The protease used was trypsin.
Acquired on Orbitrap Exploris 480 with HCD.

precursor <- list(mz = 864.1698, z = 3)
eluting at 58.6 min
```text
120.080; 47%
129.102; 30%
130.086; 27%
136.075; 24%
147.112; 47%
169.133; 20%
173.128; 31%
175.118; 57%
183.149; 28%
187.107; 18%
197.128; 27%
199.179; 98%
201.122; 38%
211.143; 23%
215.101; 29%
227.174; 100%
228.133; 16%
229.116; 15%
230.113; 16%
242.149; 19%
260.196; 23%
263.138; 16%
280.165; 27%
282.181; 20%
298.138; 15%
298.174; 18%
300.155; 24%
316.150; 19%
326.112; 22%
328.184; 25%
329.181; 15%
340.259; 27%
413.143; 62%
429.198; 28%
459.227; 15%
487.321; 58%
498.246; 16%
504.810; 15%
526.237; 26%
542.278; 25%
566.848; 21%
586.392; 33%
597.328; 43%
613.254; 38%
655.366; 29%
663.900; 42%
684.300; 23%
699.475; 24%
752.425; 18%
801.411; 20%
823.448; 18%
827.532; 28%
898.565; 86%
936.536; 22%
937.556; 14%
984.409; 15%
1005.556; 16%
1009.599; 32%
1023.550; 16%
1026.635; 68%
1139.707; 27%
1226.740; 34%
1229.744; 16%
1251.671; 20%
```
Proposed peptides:
1. LIIADEPIASLDISIQAQIVNLLK (confident)
Mods: none; Precursor error: -4.5 ppm; Share of listed intensity explained: 60%; Order not fixed by the main ion series: A4-E6, I8-A9, S10-D12, N21-L22
Labelled peaks: 129.102 -> y1-H2O; 130.086 -> y1-NH3; 147.112 -> y1; 173.128 -> internal SL-CO; 183.149 -> internal PI-CO; 199.179 -> a2; 201.122 -> internal SL; 211.143 -> internal PI; 227.174 -> b2; 228.133 -> internal NL; 229.116 -> internal LD; 242.149 -> internal IQ; 260.196 -> y2; 282.181 -> internal PIA; 298.138 -> internal SLD-H2O; 300.155 -> internal IAD; 316.150 -> internal SLD; 329.181 -> internal SIQ; 340.259 -> b3; 429.198 -> internal IADE; 487.321 -> y4; 586.392 -> y5; 655.366 -> b6; 699.475 -> y6; 752.425 -> b7; 827.532 -> y7; 898.565 -> y8; 936.536 -> b9; 1005.556 -> b10-H2O; 1009.599 -> y9-NH3; 1026.635 -> y9; 1139.707 -> y10; 1226.740 -> y11; 1251.671 -> b12